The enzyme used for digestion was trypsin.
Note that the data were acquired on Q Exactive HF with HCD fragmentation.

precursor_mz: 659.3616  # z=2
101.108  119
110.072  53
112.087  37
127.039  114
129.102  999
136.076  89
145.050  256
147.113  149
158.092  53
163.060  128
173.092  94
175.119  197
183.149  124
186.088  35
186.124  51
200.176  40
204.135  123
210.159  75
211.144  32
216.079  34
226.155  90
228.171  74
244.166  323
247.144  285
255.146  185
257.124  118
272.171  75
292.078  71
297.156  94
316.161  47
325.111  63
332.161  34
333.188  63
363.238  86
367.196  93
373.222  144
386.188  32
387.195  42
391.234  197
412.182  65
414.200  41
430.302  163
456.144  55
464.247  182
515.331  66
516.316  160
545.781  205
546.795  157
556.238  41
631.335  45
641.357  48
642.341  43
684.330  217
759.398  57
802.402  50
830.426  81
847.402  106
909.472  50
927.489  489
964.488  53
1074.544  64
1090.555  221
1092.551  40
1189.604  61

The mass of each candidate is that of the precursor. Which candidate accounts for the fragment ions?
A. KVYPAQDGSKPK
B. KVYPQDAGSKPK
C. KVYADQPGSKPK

The answer is A, KVYPAQDGSKPK. Ion types: b and y; matched: 15 for A, 13 for B and 12 for C.

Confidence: firm, 99%
Identified fragments:
- a1, 101.108
- y1-H2O, 129.102
- Y immonium, 136.076
- y1, 147.113
- a2, 200.176
- b2-H2O, 210.159
- b2-NH3, 211.144
- y2-H2O, 226.155
- b2, 228.171
- y2, 244.166
- internal-PAQ, 297.156
- internal-YPA, 332.161
- a3, 363.238
- b3-H2O, 373.222
- b3, 391.234
- internal-PAQD, 412.182
- y9(2+), 464.247
- y5, 516.316
- y10(2+), 545.781
- internal-PAQDGS, 556.238
- y6, 631.335
- y7, 759.398
- b7, 802.402
- y8, 830.426
- y9-H2O, 909.472
- y9, 927.489
- b10, 1074.544
- y10, 1090.555
- y11, 1189.604